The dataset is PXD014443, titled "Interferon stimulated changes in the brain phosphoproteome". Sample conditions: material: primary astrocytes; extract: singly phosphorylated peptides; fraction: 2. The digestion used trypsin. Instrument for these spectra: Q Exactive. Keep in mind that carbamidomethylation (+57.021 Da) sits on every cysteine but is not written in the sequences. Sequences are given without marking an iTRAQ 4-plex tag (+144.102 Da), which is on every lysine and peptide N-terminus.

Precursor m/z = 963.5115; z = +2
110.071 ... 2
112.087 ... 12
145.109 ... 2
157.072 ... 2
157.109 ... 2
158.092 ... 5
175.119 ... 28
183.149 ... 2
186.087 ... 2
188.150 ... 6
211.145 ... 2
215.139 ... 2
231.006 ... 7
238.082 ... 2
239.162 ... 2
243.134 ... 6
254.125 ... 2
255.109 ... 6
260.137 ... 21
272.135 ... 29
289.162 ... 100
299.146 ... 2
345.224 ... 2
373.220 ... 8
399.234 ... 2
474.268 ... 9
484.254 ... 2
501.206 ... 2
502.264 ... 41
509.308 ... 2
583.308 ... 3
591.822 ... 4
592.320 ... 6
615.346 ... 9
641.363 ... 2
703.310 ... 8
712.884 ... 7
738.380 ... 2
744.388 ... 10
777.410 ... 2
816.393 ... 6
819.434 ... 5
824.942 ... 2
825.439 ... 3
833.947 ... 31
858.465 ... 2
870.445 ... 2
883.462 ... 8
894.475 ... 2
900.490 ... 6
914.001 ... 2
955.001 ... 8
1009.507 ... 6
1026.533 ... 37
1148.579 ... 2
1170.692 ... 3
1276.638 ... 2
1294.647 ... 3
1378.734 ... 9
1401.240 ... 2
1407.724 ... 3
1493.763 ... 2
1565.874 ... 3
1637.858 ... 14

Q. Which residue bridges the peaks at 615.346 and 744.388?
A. Difference 129.042, in line with glutamate (E) (residue mass 129.043).

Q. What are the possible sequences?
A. DLEIERPILGQNDNR
Probability correct: 0.99

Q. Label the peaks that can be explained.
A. y(2) 289.162, b(3) 502.264, y(9) 1026.533, y(14)²⁺ 833.947, y(2)-NH3 272.135, y(1) 175.119, b(1) 260.137, b(13) 1637.858, imm R-NH3 112.087, b(5) 744.388, a(3) 474.268, b(4) 615.346, b(2) 373.220, parent-NH3²⁺ 955.001, y(6) 703.310, b(6)-NH3 883.462, y(12)²⁺ 712.884, internal-LE 243.134, y(7) 816.393, y(9)-NH3 1009.507, y(10)²⁺ iso1 592.320, b(6) 900.490, y(1)-NH3 158.092, b(13)²⁺ 819.434, y(10)²⁺ 591.822, y(11)-NH3 1294.647, y(14)-NH3²⁺ 825.439, y(10)-NH3²⁺ 583.308, y(12)-NH3 1407.724, cleaved tag 145.109, internal-PI-CO 183.149, y(4)-NH3 501.206, y(14)-H2O²⁺ 824.942, y(1)-H2O 157.109, y(13)²⁺ 777.410, a(2) 345.224, internal-PILGQ 509.308, internal-PI 211.145, internal-IER 399.234, internal-LE-CO 215.139, internal-GQ 186.087, b(3)-H2O 484.254

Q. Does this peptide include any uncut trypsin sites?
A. None.

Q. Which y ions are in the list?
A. y1, y2, y6, y7, y9, y10, y12, y13 and y14.

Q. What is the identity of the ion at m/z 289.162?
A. m/z 289.162 is y(2): the last 2 residues (NR), charge 1+.

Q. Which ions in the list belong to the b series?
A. b1, b2, b3, b4, b5, b6 and b13.